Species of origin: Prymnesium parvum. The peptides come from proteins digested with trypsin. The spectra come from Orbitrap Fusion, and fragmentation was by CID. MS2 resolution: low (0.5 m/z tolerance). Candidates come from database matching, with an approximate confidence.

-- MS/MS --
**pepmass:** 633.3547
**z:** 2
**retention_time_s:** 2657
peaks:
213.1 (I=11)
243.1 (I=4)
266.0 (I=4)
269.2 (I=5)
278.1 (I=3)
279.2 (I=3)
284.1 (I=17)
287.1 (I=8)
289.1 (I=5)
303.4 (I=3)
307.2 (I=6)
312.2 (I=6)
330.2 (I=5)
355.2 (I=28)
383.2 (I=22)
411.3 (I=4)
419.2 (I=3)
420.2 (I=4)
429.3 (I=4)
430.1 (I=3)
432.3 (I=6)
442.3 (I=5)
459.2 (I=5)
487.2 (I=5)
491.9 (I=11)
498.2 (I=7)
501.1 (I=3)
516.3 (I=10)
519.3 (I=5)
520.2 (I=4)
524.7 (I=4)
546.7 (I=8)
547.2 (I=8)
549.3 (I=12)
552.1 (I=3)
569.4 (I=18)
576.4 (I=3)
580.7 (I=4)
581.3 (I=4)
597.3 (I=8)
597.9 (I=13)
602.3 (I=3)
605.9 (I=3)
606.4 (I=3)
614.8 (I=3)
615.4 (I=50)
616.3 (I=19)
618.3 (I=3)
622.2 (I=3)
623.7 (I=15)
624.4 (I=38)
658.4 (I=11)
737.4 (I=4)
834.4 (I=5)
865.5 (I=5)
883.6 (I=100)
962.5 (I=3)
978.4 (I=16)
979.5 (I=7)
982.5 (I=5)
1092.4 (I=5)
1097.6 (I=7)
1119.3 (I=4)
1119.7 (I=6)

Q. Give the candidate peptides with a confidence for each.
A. APDVPKPELTAK [99%]

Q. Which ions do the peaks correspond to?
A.
* 266.0 = b3-18
* 284.1 = b3
* 355.2 = a4
* 383.2 = b4
* 432.3 = y4
* 442.3 = y8(2+)
* 491.9 = y9(2+)
* 549.3 = y10(2+)
* 597.9 = y11(2+)
* 624.4 = precursor-18(2+)
* 658.4 = y6
* 834.4 = b8
* 865.5 = y8-18
* 883.6 = y8
* 982.5 = y9
* 1097.6 = y10
* 1119.7 = b11

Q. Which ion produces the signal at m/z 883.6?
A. What appears at m/z 883.6 is y8, namely the last 8 residues (PKPELTAK), charge 1+.

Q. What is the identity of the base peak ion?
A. Peak at m/z 883.6, assigned y8: the last 8 residues (PKPELTAK), charge 1+.

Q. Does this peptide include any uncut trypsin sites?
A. No missed sites.